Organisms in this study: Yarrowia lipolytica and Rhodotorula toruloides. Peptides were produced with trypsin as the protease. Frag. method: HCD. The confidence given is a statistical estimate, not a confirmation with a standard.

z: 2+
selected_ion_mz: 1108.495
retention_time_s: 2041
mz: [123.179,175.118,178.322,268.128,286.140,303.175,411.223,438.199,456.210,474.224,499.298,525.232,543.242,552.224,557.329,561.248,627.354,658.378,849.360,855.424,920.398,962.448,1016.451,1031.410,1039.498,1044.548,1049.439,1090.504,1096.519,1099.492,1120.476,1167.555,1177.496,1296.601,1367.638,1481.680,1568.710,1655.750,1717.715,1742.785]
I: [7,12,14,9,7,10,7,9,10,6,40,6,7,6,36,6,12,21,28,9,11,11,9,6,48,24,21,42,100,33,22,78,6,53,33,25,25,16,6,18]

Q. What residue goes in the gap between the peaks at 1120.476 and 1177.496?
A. The spacing of 57.020 matches glycine (G), whose residue mass is 57.021.

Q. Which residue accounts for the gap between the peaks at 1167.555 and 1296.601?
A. The separation is 129.046, consistent with glutamate (E) at residue mass 129.043.

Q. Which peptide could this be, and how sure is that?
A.
* PSTSTSSSNAEAGPSC(nem)QPVQR (firm, 99%)

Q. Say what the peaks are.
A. {"175.118": "y_1", "268.128": "b_3-H2O", "286.140": "b_3", "303.175": "y_2", "456.210": "b_5-H2O", "474.224": "b_5", "499.298": "y_4", "543.242": "b_6-H2O", "561.248": "b_6", "627.354": "y_5", "849.360": "b_9", "855.424": "y_6", "920.398": "b_10", "1016.451": "y_19^2", "1039.498": "y_8", "1049.439": "b_11", "1096.519": "y_9", "1099.492": "precursor-H2O^2", "1120.476": "b_12", "1167.555": "y_10", "1177.496": "b_13", "1296.601": "y_11", "1367.638": "y_12", "1481.680": "y_13", "1568.710": "y_14", "1655.750": "y_15", "1717.715": "b_17", "1742.785": "y_16"}

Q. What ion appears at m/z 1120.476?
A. At m/z 1120.476 the ion is b_12, which denotes the first 12 residues (PSTSTSSSNAEA), charge 1+.

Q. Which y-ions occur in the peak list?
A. y1, y2, y4, y5, y6, y8, y9, y10, y11, y12, y13, y14, y15, y16 and y19.

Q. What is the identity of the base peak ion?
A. Ion: y_9. m/z: 1096.519. Corresponds to the last 9 residues (GPSCQPVQR), charge 1+.

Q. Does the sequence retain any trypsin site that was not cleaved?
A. No.